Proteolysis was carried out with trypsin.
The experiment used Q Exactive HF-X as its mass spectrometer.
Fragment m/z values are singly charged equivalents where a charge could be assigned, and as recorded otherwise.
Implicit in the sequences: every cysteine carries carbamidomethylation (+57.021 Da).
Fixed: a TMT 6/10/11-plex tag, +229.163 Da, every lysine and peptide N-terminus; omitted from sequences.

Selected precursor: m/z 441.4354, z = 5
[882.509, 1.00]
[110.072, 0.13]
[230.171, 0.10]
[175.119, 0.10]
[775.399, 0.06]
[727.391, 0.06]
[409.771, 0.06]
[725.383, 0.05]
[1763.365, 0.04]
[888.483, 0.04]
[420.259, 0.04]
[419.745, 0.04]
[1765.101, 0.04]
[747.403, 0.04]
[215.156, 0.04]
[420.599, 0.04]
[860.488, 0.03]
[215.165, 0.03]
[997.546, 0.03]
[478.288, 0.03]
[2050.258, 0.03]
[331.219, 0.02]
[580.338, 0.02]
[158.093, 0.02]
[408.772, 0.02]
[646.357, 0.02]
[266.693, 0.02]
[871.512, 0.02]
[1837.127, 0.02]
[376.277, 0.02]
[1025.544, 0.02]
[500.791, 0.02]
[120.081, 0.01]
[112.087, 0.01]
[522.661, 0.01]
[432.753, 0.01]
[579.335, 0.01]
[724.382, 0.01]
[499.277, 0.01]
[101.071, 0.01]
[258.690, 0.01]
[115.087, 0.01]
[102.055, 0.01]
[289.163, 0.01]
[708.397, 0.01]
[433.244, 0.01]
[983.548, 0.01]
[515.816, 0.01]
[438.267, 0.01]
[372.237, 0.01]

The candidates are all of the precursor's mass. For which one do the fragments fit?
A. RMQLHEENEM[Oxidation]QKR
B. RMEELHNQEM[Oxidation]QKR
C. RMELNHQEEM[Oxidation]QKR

Choice B, RMEELHNQEM[Oxidation]QKR. b and y ions with a match: 2 for A, 6 for B and 3 for C.

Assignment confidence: 0.99
Marked peaks: 175.119: y1 +R, 266.693: y2^2+ +K, 646.357: b3 +RME, 775.399: b4 +E, 888.483: b5 +L, 1025.544: b6 +H, 158.093: y1-17, 747.403: a4, 860.488: a5, 997.546: a6, 101.071: imm. Q, 102.055: imm. E, 110.072: imm. H, 112.087: imm. R-17, 230.171: cleaved tag